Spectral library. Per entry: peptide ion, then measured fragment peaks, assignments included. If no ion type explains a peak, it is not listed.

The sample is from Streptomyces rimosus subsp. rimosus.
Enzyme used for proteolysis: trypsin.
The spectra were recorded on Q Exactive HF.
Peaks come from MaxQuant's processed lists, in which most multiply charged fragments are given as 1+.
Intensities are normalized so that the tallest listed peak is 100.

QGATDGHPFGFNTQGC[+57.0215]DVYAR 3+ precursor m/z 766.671
175.120 35 y1
186.088 14 b2
409.223 12 y3
508.290 31 y4
623.320 18 y5
649.269 18 b7-H2O
650.257 19 b7-NH3
783.342 17 y6
840.369 100 y7
950.414 12 b10-H2O
951.402 38 b10-NH3
968.421 13 b10
1069.486 23 y9
1098.471 13 b11-NH3
1183.533 14 y10
1212.513 13 b12-NH3
1631.739 24 y14
ID confidence: confident, 99%

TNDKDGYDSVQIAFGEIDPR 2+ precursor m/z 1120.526
175.119 5 y1
216.098 2 b2
244.130 3 internal DK
254.161 1 y2-H2O
255.145 3 y2-NH3
272.172 100 y2
331.125 3 b3
556.237 2 b5-H2O
574.248 6 b5
631.267 2 b6
686.347 5 y6
766.337 2 a7
794.332 3 b7
833.416 6 y7
904.454 11 y8
909.358 6 b8
1017.539 5 y9
1077.445 2 b10-H2O
1095.462 3 b10
1145.597 8 y10
1205.501 1 b11-H2O
1223.519 3 b11
1244.666 3 y11
1318.588 2 b12-H2O
1331.698 7 y12
1336.604 5 b12
1407.640 3 b13
1446.724 7 y13
1554.709 2 b14
1609.785 2 y14
1666.809 7 y15
1781.837 7 y16
1909.929 2 y17
1951.871 1 b18-NH3
1968.897 8 b18
ID confidence: confident, 99%

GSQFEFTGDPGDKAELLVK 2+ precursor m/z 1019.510
147.113 10 y1
246.181 10 y2
255.109 9 b3-H2O
273.120 17 b3
420.189 10 b4
549.231 13 b5
598.288 9 internal PGDKAE
800.526 9 y7
1069.628 100 y10
1241.678 21 y12
1342.724 22 y13
1348.581 46 b13-H2O
1489.796 24 y14
1618.843 9 y15
2038.014 39 p
ID confidence: confident, 99%

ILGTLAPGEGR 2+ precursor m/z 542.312
86.097 100 Imm-L/I
175.120 13 y1
199.181 45 a2
227.176 15 b2
232.141 9 y2
282.182 40 internal LAP
418.205 7 y4
498.233 8 y5-NH3
515.259 45 y5
586.297 27 y6
699.380 17 y7
839.435 7 y9-H2O
857.450 74 y9
970.529 9 y10
ID confidence: confident, 99%

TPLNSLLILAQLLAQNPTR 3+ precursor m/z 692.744
175.120 12 y1
185.129 8 internal LA
199.181 7 internal LL-CO
200.104 15 internal AQ
227.176 6 internal LL
313.187 11 internal LAQ
325.189 6 internal PLN
356.194 10 y3-NH3
373.220 19 y3
470.238 7 y4-NH3
487.264 21 y4
525.305 5 internal PLNSL
608.343 7 b6-H2O
615.323 34 y5
626.355 10 b6
638.391 6 internal PLNSLL
669.332 5 y6-NH3
686.360 100 y6
721.426 6 b7-H2O
722.414 8 b7-NH3
739.436 40 b7
782.419 6 y7-NH3
799.444 96 y7
834.511 7 b8-H2O
852.521 64 b8
912.528 44 y8
965.606 42 b9
1022.576 5 y9-H2O
1023.562 7 y9-NH3
1036.644 23 b10
1040.589 23 y9
1111.625 12 y10
1164.702 8 b11
1277.783 8 b12
ID confidence: confident, 98%